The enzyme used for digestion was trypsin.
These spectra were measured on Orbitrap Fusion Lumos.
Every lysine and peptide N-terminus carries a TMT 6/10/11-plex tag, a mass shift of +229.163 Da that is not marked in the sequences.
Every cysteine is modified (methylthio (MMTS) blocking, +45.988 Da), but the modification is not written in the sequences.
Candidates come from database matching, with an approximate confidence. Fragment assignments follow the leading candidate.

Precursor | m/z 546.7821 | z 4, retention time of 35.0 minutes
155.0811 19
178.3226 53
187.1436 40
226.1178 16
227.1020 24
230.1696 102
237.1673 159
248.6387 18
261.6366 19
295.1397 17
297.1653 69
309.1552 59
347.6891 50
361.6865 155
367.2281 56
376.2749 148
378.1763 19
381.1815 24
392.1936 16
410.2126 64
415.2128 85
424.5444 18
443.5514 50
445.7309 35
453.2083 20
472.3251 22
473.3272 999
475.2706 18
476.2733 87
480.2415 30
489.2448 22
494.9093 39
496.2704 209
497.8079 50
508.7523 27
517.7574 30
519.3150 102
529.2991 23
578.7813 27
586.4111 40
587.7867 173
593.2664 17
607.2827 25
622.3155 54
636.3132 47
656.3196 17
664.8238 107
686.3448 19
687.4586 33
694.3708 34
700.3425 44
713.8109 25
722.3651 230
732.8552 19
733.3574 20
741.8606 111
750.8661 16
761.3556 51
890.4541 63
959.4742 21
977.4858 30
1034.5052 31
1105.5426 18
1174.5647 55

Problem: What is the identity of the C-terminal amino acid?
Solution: It is lysine (K).

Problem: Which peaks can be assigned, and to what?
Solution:
155.0811 int(PG)
226.1178 int(PGA)
227.1020 int(EP)
230.1696 tag ion
237.1673 y2++
248.6387 b2++
297.1653 b3++
361.6865 b4++
367.2281 b1
376.2749 y1
410.2126 b5++
445.7309 b6++
473.3272 y2
480.2415 b7-H2O++
489.2448 b7++
496.2704 b2
508.7523 b8-H2O++
517.7574 b8++
586.4111 y3
587.7867 b10-H3PO4++
636.3132 b11-H3PO4++
664.8238 b12-H3PO4++
687.4586 y4
694.3708 a4
700.3425 b13-H3PO4++
713.8109 b12++
722.3651 b4
750.8661 b14-H3PO4++
890.4541 b6
959.4742 b7-H2O
977.4858 b7
1034.5052 b8
1105.5426 b9
1174.5647 b10-H3PO4

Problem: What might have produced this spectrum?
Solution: HEPEPASGAS[+79.9663]PGATIPK 99%

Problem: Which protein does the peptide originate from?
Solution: Myc box-dependent-interacting protein 1 (Bin1, O08539), residues 315 to 331.

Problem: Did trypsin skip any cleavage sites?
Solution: Missed cleavages: none.

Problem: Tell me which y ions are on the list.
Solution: y1, y2, y3 and y4.

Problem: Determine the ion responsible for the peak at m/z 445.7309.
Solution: m/z 445.7309 is due to b6++, that is, the first 6 residues (HEPEPA), charge 2+.